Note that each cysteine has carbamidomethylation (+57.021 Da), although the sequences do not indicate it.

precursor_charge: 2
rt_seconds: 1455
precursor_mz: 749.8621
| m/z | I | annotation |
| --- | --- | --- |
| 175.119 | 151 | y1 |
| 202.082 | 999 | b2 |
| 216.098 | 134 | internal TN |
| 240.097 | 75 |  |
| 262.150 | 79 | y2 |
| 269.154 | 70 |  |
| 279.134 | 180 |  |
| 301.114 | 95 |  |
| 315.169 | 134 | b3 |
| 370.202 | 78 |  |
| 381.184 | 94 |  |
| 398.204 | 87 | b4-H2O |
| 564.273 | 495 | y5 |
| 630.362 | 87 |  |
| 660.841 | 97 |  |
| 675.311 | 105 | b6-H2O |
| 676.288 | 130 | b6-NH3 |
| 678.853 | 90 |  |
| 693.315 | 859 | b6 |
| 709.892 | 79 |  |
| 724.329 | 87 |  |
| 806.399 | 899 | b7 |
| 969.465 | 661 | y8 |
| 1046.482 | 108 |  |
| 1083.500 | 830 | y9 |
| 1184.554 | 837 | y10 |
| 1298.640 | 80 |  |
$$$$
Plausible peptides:
#1 SNLTNYLESNTSR | very strong
Mods: none; Calculated monoisotopic mass: 1497.7059 Da; Explained intensity: 84%; Bond coverage: 9 of 12; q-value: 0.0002; From protein: Tektin (TEKT3, M3XW88); Measured neutral mass: 1497.710 Da; Residues whose order the peaks leave open: S1-N2, S9-T11

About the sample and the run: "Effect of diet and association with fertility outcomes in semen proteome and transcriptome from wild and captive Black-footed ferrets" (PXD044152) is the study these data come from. The specimen is from Mustela nigripes. Semen pellets lysed in RIPA buffer with protease/phosphatase inhibitors; S-Trap tryptic digestion; C18 nanoLC (60 min) on Orbitrap Exploris 480, data-dependent top-30 HCD acquisition; label-free quantification with MSFragger/IonQuant. Protein digestion was performed with trypsin.